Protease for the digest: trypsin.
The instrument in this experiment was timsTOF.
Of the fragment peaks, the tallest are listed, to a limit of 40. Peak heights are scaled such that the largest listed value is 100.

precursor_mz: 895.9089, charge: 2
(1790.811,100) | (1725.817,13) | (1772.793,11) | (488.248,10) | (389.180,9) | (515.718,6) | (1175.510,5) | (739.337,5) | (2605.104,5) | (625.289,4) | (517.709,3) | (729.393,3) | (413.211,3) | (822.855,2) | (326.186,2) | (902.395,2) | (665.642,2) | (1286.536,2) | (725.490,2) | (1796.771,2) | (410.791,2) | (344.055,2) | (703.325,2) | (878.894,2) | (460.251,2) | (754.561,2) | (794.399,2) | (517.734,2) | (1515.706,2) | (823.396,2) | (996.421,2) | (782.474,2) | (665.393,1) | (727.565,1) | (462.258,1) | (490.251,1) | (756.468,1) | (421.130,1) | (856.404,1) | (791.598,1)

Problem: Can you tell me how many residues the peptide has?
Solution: 14 amino acid residues.

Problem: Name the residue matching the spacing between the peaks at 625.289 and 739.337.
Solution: They sit 114.048 apart, and that matches asparagine (N) (residue mass 114.043).

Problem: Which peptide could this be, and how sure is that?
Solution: M[Oxidation]QLVQLC[Carbamidomethyl]YNPDHEK, 0.99

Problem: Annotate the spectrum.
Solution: 389.180 b3, 413.211 y3, 488.248 b4, 625.289 y5, 665.393 b6-CH4SO, 729.393 b6, 739.337 y6, 822.855 b13++, 902.395 y7, 1175.510 y9, 1286.536 y10-NH3, 1515.706 y12, 1790.811 precursor

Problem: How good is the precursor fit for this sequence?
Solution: The mass error is -5.3 ppm, as the calculated m/z is 895.9136.

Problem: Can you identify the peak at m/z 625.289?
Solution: The peak at m/z 625.289 belongs to y5, i.e. the last 5 residues (PDHEK), charge 1+.

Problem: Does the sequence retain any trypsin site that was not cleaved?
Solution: No site was missed.

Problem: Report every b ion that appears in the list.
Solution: b3, b4, b6 and b13.